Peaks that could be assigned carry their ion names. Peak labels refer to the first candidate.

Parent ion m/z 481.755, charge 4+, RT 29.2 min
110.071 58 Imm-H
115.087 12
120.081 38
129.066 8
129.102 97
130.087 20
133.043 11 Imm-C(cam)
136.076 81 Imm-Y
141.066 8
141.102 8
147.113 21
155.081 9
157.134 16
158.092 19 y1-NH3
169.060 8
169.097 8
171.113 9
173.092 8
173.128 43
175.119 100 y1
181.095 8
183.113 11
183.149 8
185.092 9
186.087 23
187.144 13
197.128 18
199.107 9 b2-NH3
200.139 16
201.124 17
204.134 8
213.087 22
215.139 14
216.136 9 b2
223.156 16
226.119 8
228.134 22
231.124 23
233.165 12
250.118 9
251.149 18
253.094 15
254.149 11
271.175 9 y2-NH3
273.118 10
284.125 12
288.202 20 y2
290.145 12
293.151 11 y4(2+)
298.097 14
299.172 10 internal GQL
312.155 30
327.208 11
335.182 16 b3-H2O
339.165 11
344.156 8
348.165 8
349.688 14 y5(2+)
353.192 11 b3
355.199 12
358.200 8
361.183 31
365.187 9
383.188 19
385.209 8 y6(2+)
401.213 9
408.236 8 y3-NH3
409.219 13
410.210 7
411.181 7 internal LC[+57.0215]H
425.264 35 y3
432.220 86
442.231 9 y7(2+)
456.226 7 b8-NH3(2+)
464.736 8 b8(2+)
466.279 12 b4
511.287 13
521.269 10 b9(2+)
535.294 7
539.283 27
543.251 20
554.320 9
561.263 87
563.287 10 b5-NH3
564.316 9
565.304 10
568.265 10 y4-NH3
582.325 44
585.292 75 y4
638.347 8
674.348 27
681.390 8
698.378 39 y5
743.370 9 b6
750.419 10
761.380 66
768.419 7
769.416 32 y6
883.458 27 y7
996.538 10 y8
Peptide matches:
- SKHINYGQLNALC[+57.0215]HIR - 0.98
Mods: carbamidomethylation on C13 | Theoretical neutral mass: 1922.9897 Da | Cleavages seen: 12 of 15 | Order taken from the database: S1-K2, N5-Y6, G7-Q8

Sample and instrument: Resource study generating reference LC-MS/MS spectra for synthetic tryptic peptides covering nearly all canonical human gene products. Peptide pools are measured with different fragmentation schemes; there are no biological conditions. The sample: run type: standard. Tandem mass spectra were obtained by HCD. Sample: chemically synthesised peptides.